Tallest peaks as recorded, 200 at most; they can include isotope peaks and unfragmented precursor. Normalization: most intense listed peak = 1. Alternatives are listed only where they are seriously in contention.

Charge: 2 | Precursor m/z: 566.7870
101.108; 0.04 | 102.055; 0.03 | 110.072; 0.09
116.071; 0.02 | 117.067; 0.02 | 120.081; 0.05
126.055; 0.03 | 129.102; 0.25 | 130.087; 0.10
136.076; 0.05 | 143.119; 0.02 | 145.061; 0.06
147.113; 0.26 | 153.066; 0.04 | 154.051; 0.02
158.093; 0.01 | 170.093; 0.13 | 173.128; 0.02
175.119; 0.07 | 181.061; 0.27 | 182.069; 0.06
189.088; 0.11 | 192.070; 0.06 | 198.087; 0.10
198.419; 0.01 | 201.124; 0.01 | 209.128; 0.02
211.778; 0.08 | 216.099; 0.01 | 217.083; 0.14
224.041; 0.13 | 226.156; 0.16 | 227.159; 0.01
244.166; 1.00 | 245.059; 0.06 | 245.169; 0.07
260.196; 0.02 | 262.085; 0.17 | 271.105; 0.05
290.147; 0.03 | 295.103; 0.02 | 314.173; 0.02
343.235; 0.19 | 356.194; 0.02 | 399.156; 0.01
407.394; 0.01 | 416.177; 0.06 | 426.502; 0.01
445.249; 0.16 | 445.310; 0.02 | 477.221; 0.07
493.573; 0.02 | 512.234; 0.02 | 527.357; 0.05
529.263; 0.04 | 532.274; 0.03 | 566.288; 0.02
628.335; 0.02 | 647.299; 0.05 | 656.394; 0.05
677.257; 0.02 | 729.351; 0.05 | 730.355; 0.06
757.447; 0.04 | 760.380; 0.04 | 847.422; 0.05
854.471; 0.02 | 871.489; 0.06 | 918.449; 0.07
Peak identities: imm. K 101.108, imm. E 102.055, y1-H2O 129.102, y1-NH3 130.087, y1 147.113, b2-CH4SO 198.087, y2-H2O 226.156, y2-H2O isotope 227.159, y2 244.166, b2-NH3 245.059, y2 isotope 245.169, b2 262.085, int(EAI) 314.173, y3 343.235, int(NTEA) 416.177, y5 527.357, y6 656.394, b6 677.257, y7 757.447, y8-NH3 854.471, y8 871.489
Possible sequences:
1. NM(ox)NTEAIVPK - 99%
PTMs: oxidation on M2; Chemical formula: C47H81N13O17S; Error: +0.0 ppm; Matched intensity: 53%; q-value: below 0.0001; Protein: L-asparaginase 1 (ansA, P26900); Protein positions: 292-301; Protein's organism: Bacillus subtilis; Precursor neutral mass: 1131.559 Da; Order not shown by the fragments: N1-M2

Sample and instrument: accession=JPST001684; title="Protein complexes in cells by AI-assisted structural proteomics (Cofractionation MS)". Sample source (organism): Bacillus subtilis subsp. subtilis str. 168. Protease: trypsin. Instrument = Q Exactive.